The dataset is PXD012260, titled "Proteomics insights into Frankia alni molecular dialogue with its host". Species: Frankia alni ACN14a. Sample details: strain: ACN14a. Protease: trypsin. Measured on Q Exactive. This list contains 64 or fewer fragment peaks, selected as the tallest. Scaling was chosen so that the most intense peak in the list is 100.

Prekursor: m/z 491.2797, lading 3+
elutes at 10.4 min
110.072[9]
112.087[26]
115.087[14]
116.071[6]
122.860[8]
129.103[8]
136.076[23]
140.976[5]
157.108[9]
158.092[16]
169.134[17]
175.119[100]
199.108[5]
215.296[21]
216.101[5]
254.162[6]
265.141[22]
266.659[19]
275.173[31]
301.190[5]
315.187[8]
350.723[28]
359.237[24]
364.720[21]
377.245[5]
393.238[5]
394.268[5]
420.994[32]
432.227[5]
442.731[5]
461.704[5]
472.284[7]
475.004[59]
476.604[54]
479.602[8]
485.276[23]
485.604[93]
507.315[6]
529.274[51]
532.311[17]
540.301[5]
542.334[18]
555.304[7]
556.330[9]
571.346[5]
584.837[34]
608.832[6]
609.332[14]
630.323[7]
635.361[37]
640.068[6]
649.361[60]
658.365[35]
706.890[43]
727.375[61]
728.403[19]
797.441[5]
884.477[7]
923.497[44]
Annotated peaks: 110.072 is immonium H | 112.087 is immonium R-NH3 | 157.108 is y1-H2O | 158.092 is y1-NH3 | 175.119 is y1 | 199.108 is internal PT | 254.162 is internal RP | 265.141 is y5++ | 266.659 is b4-NH3++ | 275.173 is b4++ | 315.187 is b5-NH3++ | 364.720 is b6-NH3++ | 393.238 is b3 | 472.284 is b8++ | 485.276 is precursor-H2O+++ | 485.604 is precursor-NH3+++ | 529.274 is y5 | 532.311 is b4-NH3 | 540.301 is y10++ | 556.330 is b10++ | 584.837 is b11++ | 608.832 is y11++ | 630.323 is y6 | 649.361 is b12++ | 658.365 is y12++ | 727.375 is y7 | 923.497 is y9
ID: RVHRPVPTPAGER - 0.99
Formula: C63H106N24O17; Error: +0.3 ppm; Share of listed intensity explained: 59%; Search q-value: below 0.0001; Species: Frankia alni; Order not fixed by the main ion series: P5-V6, P9-A10